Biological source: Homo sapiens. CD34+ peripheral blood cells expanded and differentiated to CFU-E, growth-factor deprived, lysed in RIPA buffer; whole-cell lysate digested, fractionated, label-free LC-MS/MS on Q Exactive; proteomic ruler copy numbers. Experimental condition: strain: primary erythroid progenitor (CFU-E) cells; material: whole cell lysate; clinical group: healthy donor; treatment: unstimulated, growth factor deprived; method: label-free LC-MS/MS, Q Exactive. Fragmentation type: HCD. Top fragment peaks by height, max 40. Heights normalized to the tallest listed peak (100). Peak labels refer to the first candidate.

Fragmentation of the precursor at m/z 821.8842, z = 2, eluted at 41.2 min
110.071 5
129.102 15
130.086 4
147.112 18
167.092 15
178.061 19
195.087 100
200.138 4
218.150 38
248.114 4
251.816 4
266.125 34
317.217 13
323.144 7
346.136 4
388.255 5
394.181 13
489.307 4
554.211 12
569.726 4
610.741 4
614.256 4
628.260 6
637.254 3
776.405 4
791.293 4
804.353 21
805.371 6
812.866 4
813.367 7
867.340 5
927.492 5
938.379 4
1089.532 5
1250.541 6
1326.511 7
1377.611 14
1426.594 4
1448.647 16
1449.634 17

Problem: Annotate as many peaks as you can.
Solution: 147.112 [y1] | 218.150 [y2] | 317.217 [y3] | 388.255 [y4] | 489.307 [y5] | 776.405 [y8] | 1089.532 [y11] | 195.087 [b2] | 266.125 [b3] | 323.144 [b4] | 394.181 [b5] | 554.211 [b6] | 867.340 [b9] | 938.379 [b10] | 628.260 [b13++] | 129.102 [y1-H2O] | 130.086 [y1-NH3] | 200.138 [y2-H2O] | 248.114 [b3-H2O] | 167.092 [a2] | 812.866 [precursor-H2O++] | 813.367 [precursor-NH3++] | 110.071 [imm H]

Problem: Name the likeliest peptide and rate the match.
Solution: GHAGAC(+57.02)ANQASETAVAK
P(correct): 99%
Next best: none found

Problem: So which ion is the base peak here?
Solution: That's b2 at m/z 195.087, in other words the first 2 residues (GH), charge 1+.